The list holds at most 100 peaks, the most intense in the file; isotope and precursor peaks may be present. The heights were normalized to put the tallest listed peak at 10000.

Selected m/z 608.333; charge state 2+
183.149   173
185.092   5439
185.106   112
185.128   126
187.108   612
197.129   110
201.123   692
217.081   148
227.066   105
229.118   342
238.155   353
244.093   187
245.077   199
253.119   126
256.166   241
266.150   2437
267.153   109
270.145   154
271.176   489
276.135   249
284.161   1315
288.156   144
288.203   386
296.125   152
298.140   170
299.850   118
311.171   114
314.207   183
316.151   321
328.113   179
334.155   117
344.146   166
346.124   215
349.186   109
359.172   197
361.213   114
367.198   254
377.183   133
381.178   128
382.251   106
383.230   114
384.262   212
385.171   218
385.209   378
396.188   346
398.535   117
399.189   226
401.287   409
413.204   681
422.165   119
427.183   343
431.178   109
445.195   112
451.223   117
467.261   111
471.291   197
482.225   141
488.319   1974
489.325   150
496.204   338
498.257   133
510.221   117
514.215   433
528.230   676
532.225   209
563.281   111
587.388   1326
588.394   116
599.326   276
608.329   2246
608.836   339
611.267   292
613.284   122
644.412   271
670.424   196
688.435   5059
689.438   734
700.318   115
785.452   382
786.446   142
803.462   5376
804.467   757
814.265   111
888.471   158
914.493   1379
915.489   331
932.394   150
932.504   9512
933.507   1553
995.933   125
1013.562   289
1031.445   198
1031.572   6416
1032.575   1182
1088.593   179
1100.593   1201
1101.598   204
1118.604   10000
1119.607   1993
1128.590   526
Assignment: PSVEDTVSILR [0.99]
Modified residues: none
Monoisotopic mass: 1214.6507 Da
Cleavages seen: 9 of 10
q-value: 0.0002
From protein: Probable chaperone protein ClpB 2 (clpB2, Q8KA87)
Residues: 344-354
Protein's organism: Chlorobaculum tepidum
Cleavage: one end was not made by the enzyme
Order taken from the database: L10-R11
Ions assigned:
b2: 185.09
internal SV: 187.11
internal TV: 201.12
internal DT: 217.08
internal ED-H2O: 227.07
internal VE: 229.12
internal ED: 245.08
a3: 256.17
b3-H2O: 266.15
b3-H2O iso1: 267.15
internal TVS-H2O: 270.15
y2-NH3: 271.18
b3: 284.16
internal TVS: 288.16
y2: 288.20
internal SVE-H2O: 298.14
internal SIL: 314.21
internal SVE: 316.15
internal EDT-H2O: 328.11
internal VED: 344.15
internal EDT: 346.12
y3-NH3: 384.26
a4: 385.21
y3: 401.29
b4: 413.20
internal SVED: 431.18
internal VEDT: 445.20
y4-NH3: 471.29
y4: 488.32
y4 iso1: 489.33
b5-H2O: 510.22
b5: 528.23
y5: 587.39
y5 iso1: 588.39
prec-H2O^2: 599.33
prec^2: 608.33
prec^2 iso1: 608.84
b6-H2O: 611.27
y6-H2O: 670.42
y6: 688.44
y6 iso1: 689.44
y7-H2O: 785.45
y7: 803.46
y7 iso1: 804.47
y8-H2O: 914.49
y8-H2O iso1: 915.49
y8: 932.50
y8 iso1: 933.51
y9-H2O: 1013.56
y9: 1031.57
y9 iso1: 1032.58
y10-H2O: 1100.59
y10-H2O iso1: 1101.60
y10: 1118.60
y10 iso1: 1119.61

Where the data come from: Organism(s): Chlorobaculum tepidum TLS. Conditions of this sample: material: whole cell lysate; time: 40 hours post incubation. The protease here was trypsin. The peptide ions were fragmented by HCD.